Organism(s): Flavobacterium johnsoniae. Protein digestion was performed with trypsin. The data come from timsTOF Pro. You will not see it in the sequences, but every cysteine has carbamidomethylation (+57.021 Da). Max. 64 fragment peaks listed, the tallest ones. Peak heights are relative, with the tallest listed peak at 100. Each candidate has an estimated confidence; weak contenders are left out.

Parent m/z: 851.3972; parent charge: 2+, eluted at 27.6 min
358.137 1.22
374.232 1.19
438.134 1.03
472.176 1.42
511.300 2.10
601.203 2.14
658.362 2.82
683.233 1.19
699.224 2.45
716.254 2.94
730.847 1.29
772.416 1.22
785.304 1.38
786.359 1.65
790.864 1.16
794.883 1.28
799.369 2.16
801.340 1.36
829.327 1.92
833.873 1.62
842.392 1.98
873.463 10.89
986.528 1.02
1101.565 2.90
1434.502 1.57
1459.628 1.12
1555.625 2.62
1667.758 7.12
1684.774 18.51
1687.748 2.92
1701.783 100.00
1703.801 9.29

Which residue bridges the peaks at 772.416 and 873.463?
It works out to 101.047, which fits threonine (T) (residue mass 101.048).

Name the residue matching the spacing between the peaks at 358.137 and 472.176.
Difference 114.039, in line with asparagine (N) (residue mass 114.043).

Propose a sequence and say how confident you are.
NQDNEDITNFHGLGK
Probability: 99%

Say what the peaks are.
  358.137 b3
  472.176 b4
  511.300 y5
  658.362 y6
  699.224 b6-NH3
  716.254 b6
  772.416 y7
  801.340 a7
  829.327 b7
  842.392 precursor-H2O++
  873.463 y8
  986.528 y9
  1101.565 y10
  1701.783 precursor

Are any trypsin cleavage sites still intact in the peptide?
No missed cleavages.

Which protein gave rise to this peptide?
NADH-quinone oxidoreductase subunit N (nuoN, A5FKK7), residues 342 to 356.

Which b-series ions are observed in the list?
b3, b4, b6 and b7.

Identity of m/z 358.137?
m/z 358.137 is labelled b3, which refers to the first 3 residues (NQD), charge 1+.